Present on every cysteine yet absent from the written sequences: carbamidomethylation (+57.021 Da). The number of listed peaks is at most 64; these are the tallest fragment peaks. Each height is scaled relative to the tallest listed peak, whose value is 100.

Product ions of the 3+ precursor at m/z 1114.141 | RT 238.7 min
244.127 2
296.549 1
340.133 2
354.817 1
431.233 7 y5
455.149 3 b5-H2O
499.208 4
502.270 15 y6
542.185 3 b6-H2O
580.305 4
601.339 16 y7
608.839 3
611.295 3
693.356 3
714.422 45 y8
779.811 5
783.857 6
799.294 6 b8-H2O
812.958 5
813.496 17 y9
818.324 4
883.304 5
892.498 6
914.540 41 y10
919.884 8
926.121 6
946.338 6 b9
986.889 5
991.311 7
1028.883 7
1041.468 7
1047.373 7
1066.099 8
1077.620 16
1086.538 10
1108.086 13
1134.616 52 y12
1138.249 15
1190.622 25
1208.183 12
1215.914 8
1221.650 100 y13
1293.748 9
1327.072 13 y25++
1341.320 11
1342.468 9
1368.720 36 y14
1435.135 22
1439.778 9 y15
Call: EGGNDSQEESEDHQEDDAFSGYTVLVAGAAGR, 0.90
PTMs: none
Chemical formula: C136H202N40O59
Calculated mass: 3339.4036 Da
Intensity explained: 59%
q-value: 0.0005
From protein: NAD(P)-binding domain-containing protein (LOC112292593, A0A7I4F661)
Measured neutral mass: 3339.401 Da
Order not shown by the fragments: E1-Q7, S10-D17, G21-Y22, G28-R32

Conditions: Sample source (organism): Physcomitrium patens. Proteins were cut into peptides with trypsin. Instrument = LTQ Orbitrap Velos.